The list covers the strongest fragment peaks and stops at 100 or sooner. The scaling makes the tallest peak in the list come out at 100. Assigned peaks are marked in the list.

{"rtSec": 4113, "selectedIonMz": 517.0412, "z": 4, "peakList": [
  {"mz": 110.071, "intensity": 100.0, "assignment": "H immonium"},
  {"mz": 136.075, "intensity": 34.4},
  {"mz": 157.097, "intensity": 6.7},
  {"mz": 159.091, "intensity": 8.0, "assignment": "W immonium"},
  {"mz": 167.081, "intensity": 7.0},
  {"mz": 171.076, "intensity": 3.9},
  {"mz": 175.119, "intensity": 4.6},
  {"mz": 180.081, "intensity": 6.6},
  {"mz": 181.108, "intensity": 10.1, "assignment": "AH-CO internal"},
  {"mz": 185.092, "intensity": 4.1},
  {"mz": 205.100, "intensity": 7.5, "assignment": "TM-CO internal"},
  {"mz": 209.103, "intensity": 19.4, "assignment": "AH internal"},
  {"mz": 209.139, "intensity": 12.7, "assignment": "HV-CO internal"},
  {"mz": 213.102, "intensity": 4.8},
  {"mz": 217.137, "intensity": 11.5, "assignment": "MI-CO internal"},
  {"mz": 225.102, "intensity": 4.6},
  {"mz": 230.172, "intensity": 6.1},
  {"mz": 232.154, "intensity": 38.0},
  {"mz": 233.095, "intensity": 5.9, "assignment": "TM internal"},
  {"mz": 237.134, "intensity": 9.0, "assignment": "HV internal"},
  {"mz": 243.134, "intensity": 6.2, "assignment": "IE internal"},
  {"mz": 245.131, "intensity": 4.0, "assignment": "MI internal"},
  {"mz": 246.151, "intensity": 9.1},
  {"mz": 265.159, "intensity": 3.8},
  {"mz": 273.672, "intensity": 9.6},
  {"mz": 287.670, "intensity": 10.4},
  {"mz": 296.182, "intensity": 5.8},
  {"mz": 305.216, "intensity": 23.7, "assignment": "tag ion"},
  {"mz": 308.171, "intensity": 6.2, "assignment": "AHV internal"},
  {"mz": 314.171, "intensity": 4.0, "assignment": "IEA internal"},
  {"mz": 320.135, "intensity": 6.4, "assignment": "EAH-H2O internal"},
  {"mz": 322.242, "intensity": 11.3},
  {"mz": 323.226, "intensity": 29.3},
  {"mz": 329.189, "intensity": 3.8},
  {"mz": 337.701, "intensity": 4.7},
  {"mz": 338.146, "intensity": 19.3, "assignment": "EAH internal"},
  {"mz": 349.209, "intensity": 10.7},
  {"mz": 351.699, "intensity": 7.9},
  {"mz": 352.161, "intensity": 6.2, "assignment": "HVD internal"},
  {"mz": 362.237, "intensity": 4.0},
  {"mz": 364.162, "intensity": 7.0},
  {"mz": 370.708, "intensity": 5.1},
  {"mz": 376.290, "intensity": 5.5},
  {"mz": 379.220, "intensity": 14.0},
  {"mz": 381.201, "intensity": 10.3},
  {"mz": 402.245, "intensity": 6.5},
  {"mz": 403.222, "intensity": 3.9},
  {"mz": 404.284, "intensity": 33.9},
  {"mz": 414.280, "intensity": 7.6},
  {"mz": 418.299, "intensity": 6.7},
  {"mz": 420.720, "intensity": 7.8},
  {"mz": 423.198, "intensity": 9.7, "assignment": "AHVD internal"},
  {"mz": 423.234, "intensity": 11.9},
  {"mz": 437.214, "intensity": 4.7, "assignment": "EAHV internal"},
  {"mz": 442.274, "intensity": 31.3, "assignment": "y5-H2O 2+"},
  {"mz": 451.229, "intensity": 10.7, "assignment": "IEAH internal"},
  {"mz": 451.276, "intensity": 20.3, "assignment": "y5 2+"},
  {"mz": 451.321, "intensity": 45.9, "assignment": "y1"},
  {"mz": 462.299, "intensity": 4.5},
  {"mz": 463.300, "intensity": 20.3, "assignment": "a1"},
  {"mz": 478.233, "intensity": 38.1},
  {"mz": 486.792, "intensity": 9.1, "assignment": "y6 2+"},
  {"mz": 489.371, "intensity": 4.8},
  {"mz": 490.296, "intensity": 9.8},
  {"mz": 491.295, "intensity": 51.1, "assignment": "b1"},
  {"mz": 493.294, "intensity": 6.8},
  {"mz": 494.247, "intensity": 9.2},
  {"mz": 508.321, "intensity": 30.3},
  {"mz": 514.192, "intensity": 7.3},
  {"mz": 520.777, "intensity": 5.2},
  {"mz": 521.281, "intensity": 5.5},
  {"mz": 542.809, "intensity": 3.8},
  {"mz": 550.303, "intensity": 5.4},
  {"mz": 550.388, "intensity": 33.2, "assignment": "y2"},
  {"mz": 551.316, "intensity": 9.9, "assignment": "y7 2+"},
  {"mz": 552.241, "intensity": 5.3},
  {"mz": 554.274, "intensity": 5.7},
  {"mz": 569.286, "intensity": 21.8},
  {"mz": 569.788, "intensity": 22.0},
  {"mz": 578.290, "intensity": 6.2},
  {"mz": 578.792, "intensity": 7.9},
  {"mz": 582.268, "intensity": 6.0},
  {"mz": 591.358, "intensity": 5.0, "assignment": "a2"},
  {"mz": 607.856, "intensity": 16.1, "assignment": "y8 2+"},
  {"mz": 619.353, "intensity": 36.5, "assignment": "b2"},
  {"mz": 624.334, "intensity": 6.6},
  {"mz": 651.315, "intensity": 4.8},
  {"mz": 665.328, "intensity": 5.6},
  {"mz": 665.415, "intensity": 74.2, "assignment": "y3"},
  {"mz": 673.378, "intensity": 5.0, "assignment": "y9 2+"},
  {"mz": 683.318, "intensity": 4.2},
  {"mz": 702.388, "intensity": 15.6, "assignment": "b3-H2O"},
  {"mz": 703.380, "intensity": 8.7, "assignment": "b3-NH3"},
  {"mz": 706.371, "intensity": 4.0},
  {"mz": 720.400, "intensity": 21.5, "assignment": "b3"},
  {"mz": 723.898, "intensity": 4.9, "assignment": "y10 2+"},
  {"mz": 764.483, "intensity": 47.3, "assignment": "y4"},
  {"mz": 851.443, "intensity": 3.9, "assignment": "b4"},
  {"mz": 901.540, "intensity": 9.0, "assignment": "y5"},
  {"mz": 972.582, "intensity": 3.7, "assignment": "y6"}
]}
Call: (+304.21)-WQTMIEAHVDVK(+304.21) (0.99)
PTMs: a TMTpro tag on the N-terminus and a TMTpro tag on K12; Elemental formula: C81[13C]14H151N19[15N]4O25S; Calculated mass: 2064.1323 Da; Precursor mass error: +1.6 ppm; Backbone bonds with an ion: 11 of 11; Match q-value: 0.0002; Measured neutral mass: 2064.136 Da; Stretches of unproven order: none

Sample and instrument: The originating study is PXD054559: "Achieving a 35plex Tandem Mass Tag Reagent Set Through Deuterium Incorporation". The sample under study is from Homo sapiens. The sample: material: cells. Digestion enzyme: trypsin. The technique used to fragment the peptides was HCD.